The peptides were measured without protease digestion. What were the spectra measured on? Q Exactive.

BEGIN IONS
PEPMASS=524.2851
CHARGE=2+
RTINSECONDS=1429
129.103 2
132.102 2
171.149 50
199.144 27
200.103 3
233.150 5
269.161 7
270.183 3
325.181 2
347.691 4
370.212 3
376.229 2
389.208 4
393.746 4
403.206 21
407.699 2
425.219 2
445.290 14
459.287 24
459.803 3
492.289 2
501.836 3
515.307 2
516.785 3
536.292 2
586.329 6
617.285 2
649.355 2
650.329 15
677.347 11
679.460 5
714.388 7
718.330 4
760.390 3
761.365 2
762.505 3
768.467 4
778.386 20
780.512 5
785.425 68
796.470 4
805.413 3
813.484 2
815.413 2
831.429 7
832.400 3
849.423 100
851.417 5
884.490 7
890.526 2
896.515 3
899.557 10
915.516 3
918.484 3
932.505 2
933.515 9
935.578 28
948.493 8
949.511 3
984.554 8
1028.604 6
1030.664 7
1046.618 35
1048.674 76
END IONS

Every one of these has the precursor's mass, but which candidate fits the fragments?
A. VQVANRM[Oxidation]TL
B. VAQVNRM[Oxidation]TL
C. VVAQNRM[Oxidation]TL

C - VVAQNRM[Oxidation]TL. Matched b and y ion counts: 6 for A, 6 for B and 11 for C.

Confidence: almost certain
Peak labels: 132.102 (y1), 171.149 (a2), 199.144 (b2), 233.150 (y2), 270.183 (b3), 425.219 (y7²⁺), 492.289 (precursor-CH4SO²⁺), 536.292 (y4), 586.329 (y5-CH4SO), 650.329 (y5), 714.388 (y6-CH4SO), 761.365 (y6-NH3), 778.386 (y6), 785.425 (y7-CH4SO), 815.413 (b7), 832.400 (y7-NH3), 849.423 (y7), 884.490 (y8-CH4SO), 948.493 (y8)
Probably mixed in: LPRKAITHL (2+), giving 269.161 (y2), 370.212 (y3), 679.460 (b6), 780.512 (b7), 935.578 (y8)